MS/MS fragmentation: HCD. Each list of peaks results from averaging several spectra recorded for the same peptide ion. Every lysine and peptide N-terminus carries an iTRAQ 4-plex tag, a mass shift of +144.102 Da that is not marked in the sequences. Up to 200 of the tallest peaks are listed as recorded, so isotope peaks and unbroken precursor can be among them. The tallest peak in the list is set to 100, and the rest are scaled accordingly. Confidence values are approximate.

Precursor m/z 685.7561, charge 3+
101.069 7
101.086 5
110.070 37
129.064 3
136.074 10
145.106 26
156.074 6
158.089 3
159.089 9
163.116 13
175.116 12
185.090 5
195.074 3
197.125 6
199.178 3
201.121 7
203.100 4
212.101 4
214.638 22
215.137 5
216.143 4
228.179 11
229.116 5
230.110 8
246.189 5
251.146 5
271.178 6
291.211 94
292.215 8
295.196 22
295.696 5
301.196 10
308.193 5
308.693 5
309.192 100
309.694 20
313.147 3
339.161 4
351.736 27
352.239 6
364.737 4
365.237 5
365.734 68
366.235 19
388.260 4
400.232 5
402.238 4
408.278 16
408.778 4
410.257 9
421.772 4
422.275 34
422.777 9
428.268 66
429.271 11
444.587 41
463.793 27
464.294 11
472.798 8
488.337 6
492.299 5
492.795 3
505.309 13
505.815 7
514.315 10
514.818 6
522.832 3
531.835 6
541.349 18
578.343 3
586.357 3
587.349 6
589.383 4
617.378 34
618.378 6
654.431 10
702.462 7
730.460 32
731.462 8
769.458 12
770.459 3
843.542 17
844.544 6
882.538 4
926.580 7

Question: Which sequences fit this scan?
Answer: AKEIITTQIDILHK [confident, 99%]

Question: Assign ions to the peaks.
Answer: {"291.211": "y(1)", "428.268": "y(2)", "214.638": "y(2)++", "541.349": "y(3)", "271.178": "y(3)++", "654.431": "y(4)", "769.458": "y(5)", "882.538": "y(6)", "216.143": "b(1)", "488.337": "b(2)", "617.378": "b(3)", "309.192": "b(3)++", "730.460": "b(4)", "365.734": "b(4)++", "843.542": "b(5)", "422.275": "b(5)++", "472.798": "b(6)++", "587.349": "b(8)++", "410.257": "y(2)-H2O", "926.580": "b(6)-H2O", "463.793": "b(6)-H2O++", "514.315": "b(7)-H2O++", "578.343": "b(8)-H2O++", "589.383": "a(3)", "702.462": "a(4)", "185.090": "int(TT-H2O)", "197.125": "int(IT-H2O)", "201.121": "int(ID-CO)", "203.100": "int(TT)", "212.101": "int(TQ-H2O)", "215.137": "int(IT)", "229.116": "int(ID)", "230.110": "int(TQ)", "251.146": "int(LH)", "402.238": "int(KE)", "429.271": "int(IITT)", "101.069": "Q immonium", "110.070": "H immonium", "145.106": "cleaved tag", "292.215": "y(1) iso1", "309.694": "b(3)++ iso1", "366.235": "b(4)++ iso1", "422.777": "b(5)++ iso1", "464.294": "b(6)-H2O++ iso1", "514.818": "b(7)-H2O++ iso1", "618.378": "b(3) iso1", "731.462": "b(4) iso1", "770.459": "y(5) iso1", "844.544": "b(5) iso1"}

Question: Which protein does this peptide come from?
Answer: ATP-dependent zinc metalloprotease FTSH 5, chloroplastic (FTSH5, Q9FH02), residues 661 to 674.

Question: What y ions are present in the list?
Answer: y1, y2, y3, y4, y5 and y6.